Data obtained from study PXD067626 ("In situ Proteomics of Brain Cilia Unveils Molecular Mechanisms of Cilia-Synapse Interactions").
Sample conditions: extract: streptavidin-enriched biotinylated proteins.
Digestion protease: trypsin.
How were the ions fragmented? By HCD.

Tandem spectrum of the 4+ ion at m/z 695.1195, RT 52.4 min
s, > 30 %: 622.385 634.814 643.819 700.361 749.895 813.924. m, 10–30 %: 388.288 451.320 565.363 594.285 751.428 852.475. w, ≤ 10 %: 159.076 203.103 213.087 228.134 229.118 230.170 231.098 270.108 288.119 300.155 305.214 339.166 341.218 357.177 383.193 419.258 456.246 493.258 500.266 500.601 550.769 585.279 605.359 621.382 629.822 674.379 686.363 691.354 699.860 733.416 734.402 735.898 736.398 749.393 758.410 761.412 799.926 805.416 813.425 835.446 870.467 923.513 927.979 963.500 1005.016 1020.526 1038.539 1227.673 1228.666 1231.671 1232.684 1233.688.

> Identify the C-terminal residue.
Lysine (K).

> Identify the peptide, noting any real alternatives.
{"[TMTpro]-NPSASHSDSVLVQIDATEGNK[TMTpro]": 0.99}

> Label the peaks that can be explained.
y1 451.32, y2 565.36, y3 622.39, y4 751.43, y5 852.48, y6 923.51, y7 1038.54, b1 419.26, b4 674.38, b5 761.41, b7^2 493.26, b8^2 550.77, b9^2 594.29, b10^2 643.82, b11^2 700.36, b12^2 749.90, b13^2 813.92, b14^2 870.47, b15^2 927.98, b16^2 963.50, y3-NH3 605.36, y4-H2O 733.42, y4-NH3 734.40, y5-NH3 835.45, y7-H2O 1020.53, b9-H2O^2 585.28, b10-H2O^2 634.81, b11-H2O^2 691.35, b13-NH3^2 805.42, b17-H2O^2 1005.02, int. SA 159.08, int. TE-CO 203.10, int. TE-H2O 213.09, int. VQ 228.13, int. ID 229.12, int. TE 231.10, int. DAT-H2O 270.11, int. DAT 288.12, int. IDA 300.16, int. LVQ 341.22, int. QID 357.18, int. VQID 456.25, intact tag 305.21